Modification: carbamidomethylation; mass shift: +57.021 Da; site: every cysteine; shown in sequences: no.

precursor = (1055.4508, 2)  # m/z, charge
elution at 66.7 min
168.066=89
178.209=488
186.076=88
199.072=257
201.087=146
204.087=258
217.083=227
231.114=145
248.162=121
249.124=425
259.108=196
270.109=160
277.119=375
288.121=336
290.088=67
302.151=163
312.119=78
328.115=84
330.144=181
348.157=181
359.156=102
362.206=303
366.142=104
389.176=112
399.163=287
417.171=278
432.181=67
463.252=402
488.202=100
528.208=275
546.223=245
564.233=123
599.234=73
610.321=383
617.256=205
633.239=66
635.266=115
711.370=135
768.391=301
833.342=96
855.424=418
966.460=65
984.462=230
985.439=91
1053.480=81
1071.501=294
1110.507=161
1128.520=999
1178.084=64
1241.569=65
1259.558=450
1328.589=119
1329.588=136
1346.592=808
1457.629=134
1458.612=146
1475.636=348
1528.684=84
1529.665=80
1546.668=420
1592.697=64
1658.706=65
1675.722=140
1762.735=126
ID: EFASEAESMGSESGTFTNTK [99%]
PTMs: none | Chemical formula: C87H132N22O37S | Theoretical neutral mass: 2108.8844 Da | Precursor mass error: +1.2 ppm | Bonds covered: 17 of 19 | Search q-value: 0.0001 | Order not fixed by the main ion series: E1-F2, T19-K20
Annotation: 199.072 = internal-SE-H2O, 201.087 = internal-EA, 217.083 = internal-SE, 248.162 = y(2), 249.124 = a(2), 259.108 = b(2)-H2O, 270.109 = internal-ASE-H2O, 277.119 = b(2), 288.121 = internal-ASE, 330.144 = b(3)-H2O, 348.157 = b(3), 359.156 = internal-ASEA, 362.206 = y(3), 463.252 = y(4), 546.223 = b(5)-H2O, 564.233 = b(5), 610.321 = y(5), 617.256 = b(6)-H2O, 635.266 = b(6), 711.370 = y(6), 768.391 = y(7), 833.342 = b(8)-H2O, 855.424 = y(8), 966.460 = y(9)-H2O, 984.462 = y(9), 1053.480 = y(10)-H2O, 1071.501 = y(10), 1110.507 = y(11)-H2O, 1128.520 = y(11), 1259.558 = y(12), 1328.589 = y(13)-H2O, 1329.588 = y(13)-H2O isotope, 1346.592 = y(13), 1457.629 = y(14)-H2O, 1458.612 = y(14)-NH3, 1475.636 = y(14), 1546.668 = y(15), 1658.706 = y(16)-NH3, 1675.722 = y(16), 1762.735 = y(17)

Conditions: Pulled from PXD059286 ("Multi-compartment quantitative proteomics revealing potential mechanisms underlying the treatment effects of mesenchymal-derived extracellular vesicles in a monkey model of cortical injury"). The biological source of the sample is Macaca mulatta. Experimental condition: material: depleted plasma; health: cortical injury of primary motor cortex; time: 14 days after injury (before second infusion). Enzyme: trypsin. Acquired on Orbitrap Fusion Lumos with HCD.